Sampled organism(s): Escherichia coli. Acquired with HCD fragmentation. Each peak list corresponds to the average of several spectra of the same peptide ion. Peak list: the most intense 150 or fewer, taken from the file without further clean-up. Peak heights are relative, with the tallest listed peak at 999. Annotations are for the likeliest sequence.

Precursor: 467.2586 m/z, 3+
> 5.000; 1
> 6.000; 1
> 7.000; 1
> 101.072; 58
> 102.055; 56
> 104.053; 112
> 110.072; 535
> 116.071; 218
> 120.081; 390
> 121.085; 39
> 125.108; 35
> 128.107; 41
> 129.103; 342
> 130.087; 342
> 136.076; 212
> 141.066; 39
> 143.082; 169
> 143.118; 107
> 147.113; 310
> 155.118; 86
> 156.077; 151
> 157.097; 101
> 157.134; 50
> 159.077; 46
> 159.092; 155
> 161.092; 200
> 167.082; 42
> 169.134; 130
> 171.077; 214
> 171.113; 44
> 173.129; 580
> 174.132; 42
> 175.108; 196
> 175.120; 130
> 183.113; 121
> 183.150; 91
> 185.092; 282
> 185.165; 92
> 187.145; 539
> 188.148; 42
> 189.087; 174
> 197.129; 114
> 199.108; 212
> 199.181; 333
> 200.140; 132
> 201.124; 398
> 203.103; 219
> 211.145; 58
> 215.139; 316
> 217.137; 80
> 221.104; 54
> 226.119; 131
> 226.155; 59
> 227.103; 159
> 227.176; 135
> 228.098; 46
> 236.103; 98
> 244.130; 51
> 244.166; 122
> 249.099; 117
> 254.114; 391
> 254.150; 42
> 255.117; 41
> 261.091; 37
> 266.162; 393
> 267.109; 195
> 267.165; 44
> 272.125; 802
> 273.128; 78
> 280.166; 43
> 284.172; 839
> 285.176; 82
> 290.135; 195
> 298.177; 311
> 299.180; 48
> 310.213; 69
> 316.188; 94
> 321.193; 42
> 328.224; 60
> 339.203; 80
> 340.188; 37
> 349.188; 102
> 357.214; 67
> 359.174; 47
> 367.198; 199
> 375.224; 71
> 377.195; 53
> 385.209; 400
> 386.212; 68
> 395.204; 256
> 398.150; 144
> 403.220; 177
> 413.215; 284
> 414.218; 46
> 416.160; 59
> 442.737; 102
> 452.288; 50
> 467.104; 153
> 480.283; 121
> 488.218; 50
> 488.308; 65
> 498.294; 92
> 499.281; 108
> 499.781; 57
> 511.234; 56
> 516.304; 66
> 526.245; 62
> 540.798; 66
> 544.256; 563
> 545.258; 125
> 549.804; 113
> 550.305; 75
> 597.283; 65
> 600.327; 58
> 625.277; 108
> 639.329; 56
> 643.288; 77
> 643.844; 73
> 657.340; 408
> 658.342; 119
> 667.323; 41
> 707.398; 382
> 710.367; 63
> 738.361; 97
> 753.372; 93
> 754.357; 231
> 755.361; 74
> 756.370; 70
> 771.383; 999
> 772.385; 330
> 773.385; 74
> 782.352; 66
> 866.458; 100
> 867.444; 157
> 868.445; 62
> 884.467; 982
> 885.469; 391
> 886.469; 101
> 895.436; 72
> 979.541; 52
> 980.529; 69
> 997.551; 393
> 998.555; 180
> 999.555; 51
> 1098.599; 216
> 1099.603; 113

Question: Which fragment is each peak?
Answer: 147.11 y1 +K | 284.17 y2 +H | 413.22 y3 +E | 544.26 y4 +M | 657.34 y5 +L | 771.38 y6 +N | 884.47 y7 +L | 442.74 y7^2 | 997.55 y8 +L | 499.28 y8^2 | 1098.60 y9 +T | 549.80 y9^2 | 600.33 y10^2 +T | 643.84 y11^2 +S | 201.12 b2 +IS | 403.22 b4 +TT | 516.30 b5 +L | 129.10 y1-H2O | 130.09 y1-NH3 | 266.16 y2-H2O | 395.20 y3-H2O | 526.25 y4-H2O | 639.33 y5-H2O | 753.37 y6-H2O | 754.36 y6-NH3 | 866.46 y7-H2O | 867.44 y7-NH3 | 979.54 y8-H2O | 980.53 y8-NH3 | 540.80 y9-H2O^2 | 183.11 b2-H2O | 385.21 b4-H2O | 498.29 b5-H2O | 173.13 a2 | 375.22 a4 | 488.31 a5 | 161.09 ST-CO internal | 171.08 ST-H2O internal | 175.11 TT-CO internal | 185.09 TT-H2O internal | 187.15 TL-CO internal | 189.09 ST internal | 197.13 TL-H2O internal | 199.18 LL-CO internal | 203.10 TT internal | 215.14 TL internal | 227.18 LL internal | 249.10 EH-H2O internal | 261.09 ME internal | 267.11 EH internal | 272.13 STT-H2O internal | 290.14 STT internal | 298.18 TTL-H2O internal | 310.21 TLL-H2O internal | 316.19 TTL internal | 328.22 TLL internal | 359.17 NLM internal | 398.15 MEH internal | 488.22 NLME internal | 511.23 LMEH internal | 102.06 imm E | 104.05 imm M | 110.07 imm H | 174.13 a2 iso1 | 188.15 TL-CO internal iso1 | 267.17 y2-H2O iso1 | 273.13 STT-H2O internal iso1 | 285.18 y2 iso1 | 299.18 TTL-H2O internal iso1 | 386.21 b4-H2O iso1 | 414.22 y3 iso1 | 499.78 y8^2 iso1 | 545.26 y4 iso1 | 550.31 y9^2 iso1 | 658.34 y5 iso1 | 755.36 y6-NH3 iso1 | 756.37 y6-NH3 iso2 | 772.39 y6 iso1 | 773.39 y6 iso2 | 868.45 y7-NH3 iso1 | 885.47 y7 iso1 | 886.47 y7 iso2 | 998.56 y8 iso1 | 999.56 y8 iso2 | 1099.60 y9 iso1

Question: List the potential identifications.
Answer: ISTTLLNLMEHK
Confidence in the match: 0.99

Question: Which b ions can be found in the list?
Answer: b2, b4 and b5.